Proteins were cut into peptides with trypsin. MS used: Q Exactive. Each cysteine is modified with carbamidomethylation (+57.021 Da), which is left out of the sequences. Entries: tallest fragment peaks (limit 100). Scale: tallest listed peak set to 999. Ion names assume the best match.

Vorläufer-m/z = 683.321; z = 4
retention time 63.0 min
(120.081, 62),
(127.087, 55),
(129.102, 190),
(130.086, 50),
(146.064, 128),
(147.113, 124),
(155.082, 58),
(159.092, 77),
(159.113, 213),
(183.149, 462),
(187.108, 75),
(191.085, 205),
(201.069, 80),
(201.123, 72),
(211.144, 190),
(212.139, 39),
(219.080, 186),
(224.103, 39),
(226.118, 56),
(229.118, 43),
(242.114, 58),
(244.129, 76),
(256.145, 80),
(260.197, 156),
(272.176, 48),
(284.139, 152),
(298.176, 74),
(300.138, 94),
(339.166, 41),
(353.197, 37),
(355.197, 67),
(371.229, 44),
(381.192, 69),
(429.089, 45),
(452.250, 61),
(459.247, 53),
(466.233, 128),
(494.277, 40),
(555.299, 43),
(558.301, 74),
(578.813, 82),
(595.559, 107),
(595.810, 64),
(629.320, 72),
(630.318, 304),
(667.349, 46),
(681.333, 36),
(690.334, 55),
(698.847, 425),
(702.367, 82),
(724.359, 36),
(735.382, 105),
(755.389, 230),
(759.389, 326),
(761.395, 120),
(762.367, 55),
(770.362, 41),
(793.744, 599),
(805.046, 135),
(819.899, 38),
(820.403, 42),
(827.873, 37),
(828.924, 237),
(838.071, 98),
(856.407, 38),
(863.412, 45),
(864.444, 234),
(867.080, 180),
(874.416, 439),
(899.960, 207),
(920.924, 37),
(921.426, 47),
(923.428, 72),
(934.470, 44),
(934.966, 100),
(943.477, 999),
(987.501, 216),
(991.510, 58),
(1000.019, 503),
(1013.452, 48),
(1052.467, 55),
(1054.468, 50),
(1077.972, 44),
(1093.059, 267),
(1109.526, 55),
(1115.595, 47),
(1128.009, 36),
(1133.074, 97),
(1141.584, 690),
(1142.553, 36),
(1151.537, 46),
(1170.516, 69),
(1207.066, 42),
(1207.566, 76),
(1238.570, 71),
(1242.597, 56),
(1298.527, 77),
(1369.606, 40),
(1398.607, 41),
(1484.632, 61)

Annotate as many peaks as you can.
147.113,y1
260.197,y2
702.367,y6
759.389,y7
874.416,y8
987.501,y9
1115.595,y10
558.301,y10^2+
681.333,y12^2+
1142.553,y19^2+
1207.066,y20^2+
805.046,y20^3+
838.071,y21^3+
867.080,y22^3+
219.080,b2
1369.606,b11
129.102,y1-18
130.086,y1-17
371.229,y3-18
856.407,y8-18
201.069,b2-18
300.138,b3-18
1054.468,b18-18^2+
191.085,a2
224.103,internal GPS-18
242.114,internal GPS
120.081,imm(F)
1207.566,y20^2+ isotope

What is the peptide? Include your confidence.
{"MSVEDFDRLFEMDKIDGPSEEIK": "99%"}